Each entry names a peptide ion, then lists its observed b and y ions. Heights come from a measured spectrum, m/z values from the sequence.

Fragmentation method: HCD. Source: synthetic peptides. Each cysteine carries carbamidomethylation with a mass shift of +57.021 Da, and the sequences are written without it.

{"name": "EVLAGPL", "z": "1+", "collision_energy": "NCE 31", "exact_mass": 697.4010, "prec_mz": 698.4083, "mz": [229.118,229.155,286.176,342.202,357.213,413.239], "intensity": [36,100,42,31,11,8], "annotation": ["b2","y2","y3","b3","y4","b4"]}

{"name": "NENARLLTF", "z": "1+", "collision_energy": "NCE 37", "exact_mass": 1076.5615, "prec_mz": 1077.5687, "mz": [244.093,267.134,358.136,429.173,585.274,698.358,720.440,811.442,834.483,912.490], "intensity": [100,16,79,54,84,21,20,18,33,23], "annotation": ["b2","y2","b3","b4","b5","b6","y6","b7","y7","b8"]}

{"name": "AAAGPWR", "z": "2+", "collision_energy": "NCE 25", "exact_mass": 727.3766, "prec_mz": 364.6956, "mz": [143.081,175.119,214.119,258.140,293.658,361.198,458.251,515.273,586.310,657.347], "intensity": [41,9,5,10,4,3,23,52,100,11], "annotation": ["b2","y1","b3","y4^2+","y5^2+","y2","y3","y4","y5","y6"]}

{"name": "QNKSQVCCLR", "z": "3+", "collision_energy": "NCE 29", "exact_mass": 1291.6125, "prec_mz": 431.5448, "mz": [175.119,288.203,304.636,354.170,423.200,448.234,458.236,525.763,582.784,586.294,608.264,707.333,835.391,922.423], "intensity": [13,11,8,5,8,42,10,6,2,4,100,20,5,10], "annotation": ["y1","y2","y4^2+","y5^2+","b7^2+","y3","b4","y8^2+","y9^2+","b5","y4","y5","y6","y7"]}

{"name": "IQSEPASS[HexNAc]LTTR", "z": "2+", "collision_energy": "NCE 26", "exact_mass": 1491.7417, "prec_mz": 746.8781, "mz": [242.150,329.182,377.214,458.225,518.269,690.336,780.410,867.442,938.479,1035.532,1164.574,1251.606], "intensity": [89,17,2,38,2,6,2,5,5,100,9,70], "annotation": ["b2","b3","y3","b4","y8^2+","y11^2+","y5","y6","y7","y8","y9","y10"]}

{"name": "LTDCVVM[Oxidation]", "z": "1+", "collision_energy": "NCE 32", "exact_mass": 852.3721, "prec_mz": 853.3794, "mz": [166.053,215.139,265.122,330.166,364.190,490.197,524.221,589.265,688.333], "intensity": [51,54,100,73,14,60,8,31,10], "annotation": ["y1","b2","y2","b3","y3","b4","y4","b5","b6"]}

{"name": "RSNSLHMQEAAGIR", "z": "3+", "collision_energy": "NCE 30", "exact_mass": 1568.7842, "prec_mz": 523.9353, "mz": [175.119,345.224,348.183,413.703,416.262,438.224,445.215,477.732,487.299,506.753,542.254,558.299,577.772,613.291,616.341,641.802,695.358,744.400,826.399,875.440,1012.499], "intensity": [15,8,100,21,14,3,15,22,35,18,28,81,17,7,47,12,37,62,11,50,6], "annotation": ["y1","y3","b6^2+","b7^2+","y4","y8^2+","b4","b8^2+","y5","y9^2+","b9^2+","b5","b10^2+","b11^2+","y6","b12^2+","b6","y7","b7","y8","y9"]}